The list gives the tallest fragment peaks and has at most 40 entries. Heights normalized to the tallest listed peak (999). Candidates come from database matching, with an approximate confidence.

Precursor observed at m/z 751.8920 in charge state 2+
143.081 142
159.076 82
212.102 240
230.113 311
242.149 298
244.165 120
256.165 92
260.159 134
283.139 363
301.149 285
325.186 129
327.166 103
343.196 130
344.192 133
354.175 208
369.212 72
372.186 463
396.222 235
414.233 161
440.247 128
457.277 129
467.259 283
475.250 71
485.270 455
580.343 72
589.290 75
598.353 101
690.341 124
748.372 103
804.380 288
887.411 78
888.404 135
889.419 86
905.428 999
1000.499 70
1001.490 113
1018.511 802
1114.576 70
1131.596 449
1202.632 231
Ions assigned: y2+ (260.16); y4+ (475.25); y5+ (589.29); y6+ (690.34); y7+ (804.38); y8+ (905.43); y9+ (1018.51); y10+ (1131.60); y11+ (1202.63); b2+ (143.08); b3+ (230.11); b4+ (301.15); b5+ (372.19); b6+ (485.27); b7+ (598.35); y2-H2O+ (242.15); y8-H2O+ (887.41); y8-NH3+ (888.40); y9-H2O+ (1000.50); y9-NH3+ (1001.49); y10-NH3+ (1114.58); b3-H2O+ (212.10); b4-H2O+ (283.14); b5-H2O+ (354.18); b6-H2O+ (467.26); b7-H2O+ (580.34); a5+ (344.19); a6+ (457.28); internal-AS (159.08); internal-AAL (256.17); internal-SAAL (343.20)
Proposed sequence: AASAALITNTNSQP(+15.99)K
Estimated probability: 75%
Other candidates: none

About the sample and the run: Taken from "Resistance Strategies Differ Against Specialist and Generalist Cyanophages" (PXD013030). Experimental condition: organism: Synechococcus; treatment: cyanophage infection. Digestion enzyme: trypsin. These are HCD spectra acquired on Q Exactive.